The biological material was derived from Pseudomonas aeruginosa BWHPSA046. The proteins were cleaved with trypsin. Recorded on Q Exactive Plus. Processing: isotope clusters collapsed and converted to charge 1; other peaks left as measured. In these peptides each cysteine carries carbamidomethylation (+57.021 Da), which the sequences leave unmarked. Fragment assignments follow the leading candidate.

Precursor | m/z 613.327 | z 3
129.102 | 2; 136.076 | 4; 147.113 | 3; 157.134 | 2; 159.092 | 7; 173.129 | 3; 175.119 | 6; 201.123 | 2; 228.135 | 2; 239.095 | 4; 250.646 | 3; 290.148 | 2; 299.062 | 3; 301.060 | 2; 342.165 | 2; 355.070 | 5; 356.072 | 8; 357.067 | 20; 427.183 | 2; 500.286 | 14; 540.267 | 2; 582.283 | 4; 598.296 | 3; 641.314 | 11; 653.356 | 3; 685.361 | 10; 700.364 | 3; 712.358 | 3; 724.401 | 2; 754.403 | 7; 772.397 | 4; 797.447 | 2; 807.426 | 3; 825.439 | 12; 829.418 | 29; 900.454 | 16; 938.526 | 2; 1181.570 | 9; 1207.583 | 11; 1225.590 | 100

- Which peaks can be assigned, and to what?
  175.12 y1
250.65 y4++
290.15 y2
427.18 int PAEE
500.29 y4
540.27 int PAEEL
641.31 b6
653.36 int PAEELI
685.36 y6
754.40 b7
772.40 y7
797.45 a8
807.43 b8-H2O
825.44 b8
829.42 y8
900.45 y9
938.53 b9

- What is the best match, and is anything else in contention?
  TPAEELIAIAGSGQPIDR
How sure: 99%
Not ruled out: -